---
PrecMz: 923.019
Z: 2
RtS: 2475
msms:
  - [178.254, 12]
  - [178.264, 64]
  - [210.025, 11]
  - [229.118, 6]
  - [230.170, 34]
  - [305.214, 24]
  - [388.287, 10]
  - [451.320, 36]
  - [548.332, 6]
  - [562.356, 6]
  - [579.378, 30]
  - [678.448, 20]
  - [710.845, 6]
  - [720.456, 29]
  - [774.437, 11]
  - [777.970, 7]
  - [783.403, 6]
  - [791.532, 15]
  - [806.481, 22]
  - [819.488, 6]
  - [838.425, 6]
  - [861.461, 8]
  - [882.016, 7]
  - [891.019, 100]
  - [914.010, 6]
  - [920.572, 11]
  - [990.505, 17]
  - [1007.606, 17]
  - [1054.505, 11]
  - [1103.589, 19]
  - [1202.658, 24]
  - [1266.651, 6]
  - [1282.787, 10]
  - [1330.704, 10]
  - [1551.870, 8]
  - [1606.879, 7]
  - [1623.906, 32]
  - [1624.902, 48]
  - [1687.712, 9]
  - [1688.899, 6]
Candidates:
1) [Acetyl]-TM[Oxidation]DK[TMTpro]SELVQK[TMTpro] (0.99)
Elemental formula: C67[13C]14H139N15[15N]4O26S
Calculated monoisotopic mass: 1844.0210 Da
Backbone bonds with an ion: 8 of 9
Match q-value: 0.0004
Source protein: 14-3-3 protein beta/alpha (Ywhab, Q9CQV8)
Organism: Mus musculus
Measured neutral mass: 1844.023 Da
Residues whose order the peaks leave open: T1-M2
Fragment assignments: whole tag 305.214; y(1) 451.320; y(2)-NH3 562.356; y(2) 579.378; y(3) 678.448; y(7)^2 720.456; y(8)^2 777.970; y(4) 791.532; b(4) 838.425; b(5)-CH4SO 861.461; precursor-CH4SO^2 891.019; precursor-H2O^2 914.010; y(5) 920.572; b(6)-CH4SO 990.505; y(6) 1007.606; b(6) 1054.505; b(7)-CH4SO 1103.589; b(8)-CH4SO 1202.658; b(8) 1266.651

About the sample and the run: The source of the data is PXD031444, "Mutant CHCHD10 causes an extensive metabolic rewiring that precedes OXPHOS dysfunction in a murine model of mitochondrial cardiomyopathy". The specimen is from Mus musculus. Digestion: trypsin. Instrument = Orbitrap Fusion Lumos; fragmentation = HCD.